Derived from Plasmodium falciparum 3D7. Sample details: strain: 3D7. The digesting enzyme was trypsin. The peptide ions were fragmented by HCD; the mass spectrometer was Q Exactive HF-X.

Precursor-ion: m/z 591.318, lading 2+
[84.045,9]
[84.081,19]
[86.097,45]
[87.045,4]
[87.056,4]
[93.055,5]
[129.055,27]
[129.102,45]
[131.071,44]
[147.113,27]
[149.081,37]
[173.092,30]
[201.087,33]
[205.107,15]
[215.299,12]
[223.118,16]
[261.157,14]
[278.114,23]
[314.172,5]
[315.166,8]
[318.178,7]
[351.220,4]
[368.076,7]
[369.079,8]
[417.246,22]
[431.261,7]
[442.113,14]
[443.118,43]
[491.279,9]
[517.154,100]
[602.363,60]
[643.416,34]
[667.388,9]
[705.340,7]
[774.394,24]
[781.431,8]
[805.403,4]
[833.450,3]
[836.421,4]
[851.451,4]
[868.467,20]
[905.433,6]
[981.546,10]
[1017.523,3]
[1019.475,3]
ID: EALSNLHGVNK
Confidence: high
Competing matches: none
PTMs: none
Chemical formula: C50H84N16O17
Share of listed intensity explained: 38%
Bond coverage: 7 of 10
Protein: Myosin-A (MyoA, Q8IDR3)
Protein positions: 173-183
Organism: Plasmodium falciparum
Annotated peaks: 84.045 imm. E-H2O; 84.081 imm. K-NH3; 86.097 imm. L/I; 87.056 imm. N; 129.102 y1-H2O; 147.113 y1; 173.092 a2; 201.087 b2; 261.157 y2; 314.172 b3; 315.166 internal LSN; 417.246 y4; 491.279 y9++; 667.388 y6; 781.431 y7; 868.467 y8; 981.546 y9; 1017.523 b10-H2O